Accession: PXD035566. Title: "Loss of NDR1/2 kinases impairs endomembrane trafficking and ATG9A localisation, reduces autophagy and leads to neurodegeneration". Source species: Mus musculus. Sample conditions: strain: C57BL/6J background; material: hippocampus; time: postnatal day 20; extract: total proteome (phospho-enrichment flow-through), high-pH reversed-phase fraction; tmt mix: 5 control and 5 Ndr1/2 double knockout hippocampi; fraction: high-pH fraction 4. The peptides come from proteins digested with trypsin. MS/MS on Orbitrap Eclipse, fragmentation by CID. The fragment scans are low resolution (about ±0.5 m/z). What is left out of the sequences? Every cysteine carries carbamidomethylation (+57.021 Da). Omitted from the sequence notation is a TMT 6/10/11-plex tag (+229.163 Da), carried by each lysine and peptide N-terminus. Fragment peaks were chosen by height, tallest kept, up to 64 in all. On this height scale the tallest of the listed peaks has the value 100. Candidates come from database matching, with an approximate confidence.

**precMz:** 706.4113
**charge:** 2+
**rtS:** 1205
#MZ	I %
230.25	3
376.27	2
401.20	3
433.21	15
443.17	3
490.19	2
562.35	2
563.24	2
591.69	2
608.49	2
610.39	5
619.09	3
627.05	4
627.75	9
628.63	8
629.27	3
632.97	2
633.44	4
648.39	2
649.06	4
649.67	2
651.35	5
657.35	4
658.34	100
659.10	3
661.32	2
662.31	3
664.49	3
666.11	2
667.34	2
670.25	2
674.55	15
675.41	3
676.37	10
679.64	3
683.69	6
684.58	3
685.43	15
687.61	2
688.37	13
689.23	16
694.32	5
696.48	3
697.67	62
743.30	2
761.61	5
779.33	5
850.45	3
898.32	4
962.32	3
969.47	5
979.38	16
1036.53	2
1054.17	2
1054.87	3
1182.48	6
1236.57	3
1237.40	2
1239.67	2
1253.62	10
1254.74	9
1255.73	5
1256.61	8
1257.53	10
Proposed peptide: GRAHQAEGK, probability 99%
Theoretical neutral mass: 1410.8097 Da; Precursor error: -1.2 ppm; Intensity explained: 28%; Protein's organism: Mus musculus; Specificity: one end was not made by the enzyme
Annotated peaks: 376.27 y(1), 433.21 y(2), 562.35 y(3), 898.32 y(6), 969.47 y(7), 443.17 b(2), 651.35 b(4), 779.33 b(5), 850.45 b(6), 979.38 b(7), 1036.53 b(8), 743.30 y(5)-H2O, 962.32 b(7)-NH3, 697.67 p-H2O++